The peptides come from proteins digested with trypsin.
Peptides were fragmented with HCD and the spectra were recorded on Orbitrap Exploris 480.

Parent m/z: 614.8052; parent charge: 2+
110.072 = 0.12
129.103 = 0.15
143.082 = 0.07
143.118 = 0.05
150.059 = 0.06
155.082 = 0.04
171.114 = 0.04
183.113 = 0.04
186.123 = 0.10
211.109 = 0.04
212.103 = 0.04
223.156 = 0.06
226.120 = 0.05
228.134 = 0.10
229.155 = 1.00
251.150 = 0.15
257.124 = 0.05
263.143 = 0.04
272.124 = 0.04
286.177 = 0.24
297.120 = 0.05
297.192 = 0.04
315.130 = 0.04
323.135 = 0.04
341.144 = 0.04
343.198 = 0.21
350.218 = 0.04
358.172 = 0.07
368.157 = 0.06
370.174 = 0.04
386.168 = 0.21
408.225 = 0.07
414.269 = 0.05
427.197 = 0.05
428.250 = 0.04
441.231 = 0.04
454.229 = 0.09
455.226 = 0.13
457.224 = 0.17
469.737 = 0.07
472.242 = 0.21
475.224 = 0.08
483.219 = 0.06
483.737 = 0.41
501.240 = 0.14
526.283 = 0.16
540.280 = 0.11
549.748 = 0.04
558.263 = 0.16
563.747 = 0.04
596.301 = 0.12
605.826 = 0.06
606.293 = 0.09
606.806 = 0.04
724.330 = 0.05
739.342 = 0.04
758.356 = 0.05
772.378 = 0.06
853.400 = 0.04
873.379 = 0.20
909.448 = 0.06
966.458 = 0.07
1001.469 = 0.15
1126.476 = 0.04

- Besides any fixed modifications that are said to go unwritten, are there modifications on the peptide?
  No, nothing to report.

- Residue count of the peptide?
  11 residues in total.

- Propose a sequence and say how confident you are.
  LNKDDSVHGIM
Assignment confidence: 99%

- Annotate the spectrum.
  y1 at 150.059; y2 at 263.143; y4 at 457.224; y7 at 758.356; y8 at 873.379; y9 at 1001.469; y9^2 at 501.240; y10^2 at 558.263; b2 at 228.134; b7 at 772.378; b8 at 909.448; b8^2 at 455.226; b9 at 966.458; b9^2 at 483.737; b10^2 at 540.280; y10-NH3^2 at 549.748; b2-NH3 at 211.109; b4-NH3 at 454.229; b9-NH3^2 at 475.224; parent-NH3^2 at 606.293; int(NKD) at 358.172; immonium H at 110.072

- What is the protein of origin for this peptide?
  Bifunctional protein FolD (folD, A0A1M5AH34, Desulfofundulus australicus), residues 85 to 95; number of other genes with the same peptide: 1.

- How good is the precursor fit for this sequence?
  The calculated m/z is 614.8032, so the error is +3.3 ppm.

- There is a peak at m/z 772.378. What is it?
  m/z 772.378 is assigned as b7, that is, the first 7 residues (LNKDDSV), charge 1+.